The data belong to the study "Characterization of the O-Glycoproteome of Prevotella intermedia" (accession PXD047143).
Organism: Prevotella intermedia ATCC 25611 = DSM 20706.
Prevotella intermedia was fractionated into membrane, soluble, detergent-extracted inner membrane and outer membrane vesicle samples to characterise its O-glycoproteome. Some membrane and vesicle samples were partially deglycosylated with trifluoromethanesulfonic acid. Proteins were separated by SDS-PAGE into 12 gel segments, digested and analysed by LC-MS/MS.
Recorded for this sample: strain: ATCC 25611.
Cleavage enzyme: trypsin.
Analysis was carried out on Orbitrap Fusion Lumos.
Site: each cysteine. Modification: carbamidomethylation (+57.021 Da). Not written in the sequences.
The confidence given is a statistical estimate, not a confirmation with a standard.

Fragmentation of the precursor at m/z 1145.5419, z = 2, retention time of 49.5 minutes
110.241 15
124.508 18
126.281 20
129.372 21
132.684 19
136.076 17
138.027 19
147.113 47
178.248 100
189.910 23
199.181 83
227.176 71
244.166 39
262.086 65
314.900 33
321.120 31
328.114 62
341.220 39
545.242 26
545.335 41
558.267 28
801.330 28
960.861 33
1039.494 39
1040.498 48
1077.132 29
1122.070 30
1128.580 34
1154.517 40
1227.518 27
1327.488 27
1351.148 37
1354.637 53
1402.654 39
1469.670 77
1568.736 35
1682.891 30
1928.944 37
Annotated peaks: 136.076 immonium Y; 147.113 y1; 199.181 a2; 227.176 b2; 244.166 y2; 262.086 NM[Oxidation] internal; 341.220 b3; 545.335 y5; 558.267 b5-NH3; 1039.494 y9; 1040.498 y9 iso1; 1154.517 y10; 1354.637 y12; 1469.670 y13; 1568.736 y14
Matches:
  LINM[Oxidation]SFVDSLDSEYDTLSPK - very high, 99%
Modifications: oxidation on M4; Theoretical neutral mass: 2289.0722 Da; Intensity explained: 49%; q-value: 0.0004; Neutral mass: 2289.069 Da; Residues the ladder does not order: M4-F6, S9-L10, S12-D15, T16-S18